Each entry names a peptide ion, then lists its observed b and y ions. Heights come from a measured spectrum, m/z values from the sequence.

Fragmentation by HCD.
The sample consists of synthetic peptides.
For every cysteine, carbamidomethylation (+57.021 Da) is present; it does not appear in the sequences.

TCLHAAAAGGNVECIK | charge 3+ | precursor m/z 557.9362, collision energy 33
147.113 : 43 "y1"
256.618 : 7 "b4 2+"
260.197 : 21 "y2"
262.086 : 13 "b2"
292.136 : 20 "b5 2+"
324.673 : 5 "y5 2+"
327.655 : 36 "b6 2+"
363.174 : 25 "b7 2+"
375.170 : 6 "b3"
381.694 : 1 "y6 2+"
398.692 : 7 "b8 2+"
420.228 : 58 "y3"
427.203 : 7 "b9 2+"
455.714 : 4 "b10 2+"
474.234 : 2 "y9 2+"
512.229 : 35 "b4"
512.735 : 7 "b11 2+"
549.270 : 100 "y4"
583.266 : 44 "b5"
648.339 : 54 "y5"
654.303 : 66 "b6"
725.340 : 89 "b7"
762.381 : 24 "y6"
785.877 : 2 "y15 2+"
796.377 : 33 "b8"
819.403 : 28 "y7"
853.398 : 19 "b9"
876.424 : 58 "y8"
910.420 : 25 "b10"
947.461 : 18 "y9"
1018.499 : 9 "y10"
1024.463 : 24 "b11"
1089.536 : 5 "y11"
1160.573 : 4 "y12"

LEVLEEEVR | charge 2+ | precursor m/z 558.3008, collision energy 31
175.119 : 33 "y1"
243.134 : 100 "b2"
274.187 : 12 "y2"
331.161 : 3 "y5 2+"
342.202 : 26 "b3"
387.703 : 2 "y6 2+"
403.230 : 7 "y3"
455.286 : 1 "b4"
532.273 : 19 "y4"
584.329 : 2 "b5"
661.315 : 45 "y5"
713.372 : 1 "b6"
774.399 : 56 "y6"
842.414 : 1 "b7"
873.468 : 54 "y7"
941.483 : 1 "b8"
1002.510 : 14 "y8"

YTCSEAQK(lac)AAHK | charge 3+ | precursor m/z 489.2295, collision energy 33
147.113 : 44 "y1"
265.118 : 31 "b2"
284.172 : 47 "y2"
426.246 : 59 "y4"
477.754 : 18 "y8 2+"
626.362 : 46 "y5"
825.458 : 45 "y7"
954.500 : 100 "y8"
1041.532 : 32 "y9"

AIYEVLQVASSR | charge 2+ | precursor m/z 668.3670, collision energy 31
175.119 : 18 "y1"
185.128 : 42 "b2"
262.151 : 8 "y2"
348.192 : 28 "b3"
349.183 : 31 "y3"
380.719 : 1 "y7 2+"
420.220 : 44 "y4"
430.253 : 1 "y8 2+"
477.234 : 34 "b4"
519.289 : 38 "y5"
576.303 : 13 "b5"
576.306 : 13 "y10 2+"
647.347 : 65 "y6"
689.387 : 4 "b6"
760.431 : 100 "y7"
817.445 : 3 "b7"
859.500 : 53 "y8"
916.514 : 2 "b8"
987.551 : 1 "b9"
988.542 : 37 "y9"
1074.583 : 1 "b10"
1151.605 : 45 "y10"

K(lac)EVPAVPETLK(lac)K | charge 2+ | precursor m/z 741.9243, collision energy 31
147.113 : 7 "y1"
330.166 : 81 "b2"
347.229 : 15 "y2"
394.232 : 1 "y6 2+"
429.234 : 100 "b3"
443.766 : 1 "y7 2+"
460.313 : 2 "y3"
526.287 : 6 "b4"
527.811 : 2 "y9 2+"
561.361 : 7 "y4"
597.324 : 8 "b5"
641.866 : 1 "y11 2+"
690.403 : 3 "y5"
696.393 : 11 "b6"
787.456 : 67 "y6"
886.524 : 6 "y7"
957.562 : 6 "y8"
1023.536 : 1 "b9"
1054.614 : 79 "y9"
1136.620 : 1 "b10"
1153.683 : 9 "y10"

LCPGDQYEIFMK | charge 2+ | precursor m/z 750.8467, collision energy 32
147.113 : 53 "y1"
274.122 : 66 "b2"
278.153 : 26 "y2"
425.222 : 34 "y3"
428.196 : 3 "b4"
538.306 : 22 "y4"
614.289 : 100 "y10 2+"
667.348 : 12 "y5"
671.282 : 1 "b6"
694.305 : 15 "y11 2+"
830.412 : 9 "y6"
834.345 : 4 "b7"
958.470 : 11 "y7"
963.388 : 2 "b8"
1073.497 : 9 "y8"
1130.519 : 20 "y9"
1223.540 : 1 "b10"
1227.571 : 72 "y10"

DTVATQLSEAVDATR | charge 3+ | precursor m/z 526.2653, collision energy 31
175.119 : 79 "y1"
217.082 : 55 "b2"
276.167 : 39 "y2"
281.153 : 4 "y5 2+"
316.150 : 17 "b3"
316.672 : 3 "y6 2+"
347.204 : 61 "y3"
387.187 : 31 "b4"
424.709 : 1 "y8 2+"
462.231 : 100 "y4"
481.251 : 10 "y9 2+"
488.235 : 18 "b5"
561.299 : 87 "y5"
616.294 : 25 "b6"
631.323 : 20 "y12 2+"
632.336 : 82 "y6"
729.378 : 15 "b7"
731.381 : 6 "y14 2+"
761.379 : 52 "y7"
816.410 : 10 "b8"
848.411 : 66 "y8"
961.495 : 24 "y9"
1016.490 : 4 "b10"
1089.553 : 2 "y10"
1115.558 : 2 "b11"
1190.601 : 2 "y11"
1261.638 : 7 "y12"

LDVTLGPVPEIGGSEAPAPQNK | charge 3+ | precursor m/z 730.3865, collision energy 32
131.081 : 2 "y2 2+"
147.113 : 9 "y1"
229.118 : 19 "b2"
243.637 : 2 "y4 2+"
261.156 : 13 "y2"
327.682 : 23 "y6 2+"
328.187 : 12 "b3"
363.201 : 4 "y7 2+"
389.214 : 2 "y3"
427.722 : 2 "y8 2+"
429.234 : 16 "b4"
471.238 : 6 "y9 2+"
486.267 : 100 "y4"
528.259 : 5 "y11 2+"
542.318 : 13 "b5"
557.304 : 8 "y5"
584.801 : 1 "y12 2+"
599.340 : 7 "b6"
649.323 : 1 "y13 2+"
654.357 : 85 "y6"
696.393 : 3 "b7"
697.849 : 24 "y14 2+"
725.394 : 23 "y7"
747.383 : 1 "y15 2+"
795.461 : 14 "b8"
795.910 : 1 "y16 2+"
824.420 : 4 "y17 2+"
854.437 : 9 "y8"
892.514 : 1 "b9"
931.486 : 1 "y19 2+"
941.469 : 9 "y9"
998.490 : 10 "y10"
1021.556 : 8 "b10"
1055.512 : 29 "y11"
1134.641 : 1 "b11"
1168.596 : 12 "y12"
1191.662 : 1 "b12"
1248.683 : 1 "b13"
1297.638 : 3 "y13"
1394.691 : 9 "y14"
1464.758 : 1 "b15"
1703.885 : 1 "b18"

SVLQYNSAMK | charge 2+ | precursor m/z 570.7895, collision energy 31
147.113 : 28 "y1"
187.108 : 100 "b2"
278.153 : 15 "y2"
300.192 : 10 "b3"
349.190 : 6 "y3"
357.168 : 3 "y6 2+"
421.197 : 4 "y7 2+"
428.250 : 11 "b4"
436.222 : 16 "y4"
477.739 : 7 "y8 2+"
527.273 : 8 "y9 2+"
550.265 : 21 "y5"
713.329 : 88 "y6"
792.389 : 1 "b7"
841.387 : 47 "y7"
863.426 : 1 "b8"
954.471 : 61 "y8"

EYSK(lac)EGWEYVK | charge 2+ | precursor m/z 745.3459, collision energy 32
147.113 : 63 "y1"
246.181 : 29 "y2"
293.113 : 26 "b2"
380.145 : 10 "b3"
409.245 : 40 "y3"
538.287 : 30 "y4"
541.227 : 2 "b8 2+"
555.777 : 6 "y8 2+"
580.261 : 4 "b4"
599.293 : 3 "y9 2+"
680.825 : 1 "y10 2+"
709.304 : 2 "b5"
724.366 : 13 "y5"
781.388 : 100 "y6"
910.430 : 77 "y7"
952.405 : 2 "b7"
1081.447 : 1 "b8"
1110.547 : 20 "y8"
1197.579 : 46 "y9"
1244.511 : 1 "b9"
1343.579 : 1 "b10"

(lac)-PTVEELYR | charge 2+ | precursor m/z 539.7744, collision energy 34
170.081 : 25 "b1"
175.119 : 43 "y1"
271.129 : 25 "b2"
338.182 : 19 "y2"
451.266 : 14 "y3"
580.309 : 39 "y4"
709.352 : 100 "y5"
808.420 : 41 "y6"
909.468 : 46 "y7"

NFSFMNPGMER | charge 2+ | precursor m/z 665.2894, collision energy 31
175.119 : 100 "y1"
262.119 : 85 "b2"
295.142 : 17 "y5 2+"
304.162 : 13 "y2"
349.151 : 26 "b3"
492.223 : 14 "y4"
496.219 : 4 "b4"
589.276 : 92 "y5"
703.319 : 63 "y6"
834.360 : 54 "y7"
981.428 : 67 "y8"
1026.417 : 2 "b9"
1068.460 : 100 "y9"
1215.529 : 10 "y10"

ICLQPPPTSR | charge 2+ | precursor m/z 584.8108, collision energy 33
175.119 : 2 "y1"
262.151 : 1 "y2"
274.122 : 43 "b2"
279.156 : 2 "y5 2+"
327.682 : 7 "y6 2+"
363.199 : 1 "y3"
387.206 : 10 "b3"
460.251 : 4 "y4"
515.265 : 2 "b4"
557.304 : 10 "y5"
654.357 : 100 "y6"
782.416 : 13 "y7"
895.500 : 23 "y8"
907.471 : 1 "b8"
1055.530 : 2 "y9"

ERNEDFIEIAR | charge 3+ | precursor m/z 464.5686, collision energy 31
175.119 : 42 "y1"
180.124 : 1 "y3 2+"
244.645 : 1 "y4 2+"
246.156 : 17 "y2"
265.122 : 23 "b4 2+"
286.151 : 4 "b2"
301.187 : 5 "y5 2+"
322.635 : 1 "b5 2+"
359.240 : 36 "y3"
400.194 : 1 "b3"
488.283 : 100 "y4"
517.233 : 2 "b8 2+"
529.237 : 14 "b4"
601.367 : 29 "y5"
609.293 : 3 "b10 2+"
644.263 : 58 "b5"
748.435 : 2 "y6"
791.332 : 53 "b6"
863.462 : 2 "y7"
904.416 : 10 "b7"
1033.458 : 2 "b8"